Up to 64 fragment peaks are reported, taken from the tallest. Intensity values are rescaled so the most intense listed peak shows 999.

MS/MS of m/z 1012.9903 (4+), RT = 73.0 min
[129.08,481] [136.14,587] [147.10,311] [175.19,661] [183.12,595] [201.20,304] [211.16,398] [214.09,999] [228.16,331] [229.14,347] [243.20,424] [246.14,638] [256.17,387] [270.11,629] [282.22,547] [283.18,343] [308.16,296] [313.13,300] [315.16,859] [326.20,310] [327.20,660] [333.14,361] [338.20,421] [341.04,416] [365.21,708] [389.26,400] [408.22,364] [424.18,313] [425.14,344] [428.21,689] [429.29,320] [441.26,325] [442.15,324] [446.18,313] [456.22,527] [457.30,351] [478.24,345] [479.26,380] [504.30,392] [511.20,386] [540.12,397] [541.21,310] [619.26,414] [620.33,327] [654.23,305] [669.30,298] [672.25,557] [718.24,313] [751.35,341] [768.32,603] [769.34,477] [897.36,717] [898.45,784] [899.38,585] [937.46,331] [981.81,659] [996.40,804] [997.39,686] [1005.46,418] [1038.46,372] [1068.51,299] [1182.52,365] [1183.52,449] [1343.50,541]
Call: KTPGNATIDVNAPGTPLATLPGDATSYEDNAVENNTTYR
Confidence: probable, 90%
Also possible: none in contention
Chemical formula: C172H270N48O65 | Calculated mass: 4047.9298 Da | Matched intensity: 22% | Bond coverage: 11 of 38 | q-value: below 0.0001 | Protein: Putative virion structural protein 16 (SPN3US_0150, G5DEP3) | Position in protein: 23-61 | Species: Salmonella phage
Peak assignments:
| m/z | ion |
|---|---|
| 175.19 | y1 |
| 338.20 | y2 |
| 540.12 | y4 |
| 654.23 | y5 |
| 768.32 | y6 |
| 897.36 | y7 |
| 996.40 | y8 |
| 327.20 | b3 |
| 898.45 | b9 |
| 1182.52 | b12 |
| 669.30 | b14++ |
| 136.14 | immonium Y |

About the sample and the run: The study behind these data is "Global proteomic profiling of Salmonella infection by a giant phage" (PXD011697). Biological source: Salmonella phage SPN3US. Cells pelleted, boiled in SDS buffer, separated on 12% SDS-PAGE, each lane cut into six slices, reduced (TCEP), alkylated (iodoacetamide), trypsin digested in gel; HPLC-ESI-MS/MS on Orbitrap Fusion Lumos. Conditions of this sample: material: cells; medium: M9CA medium with glucose. Proteins were proteolysed with trypsin. The mass spectrometer used for acquisition was Orbitrap Fusion Lumos. Fragment tolerance: 0.5 m/z.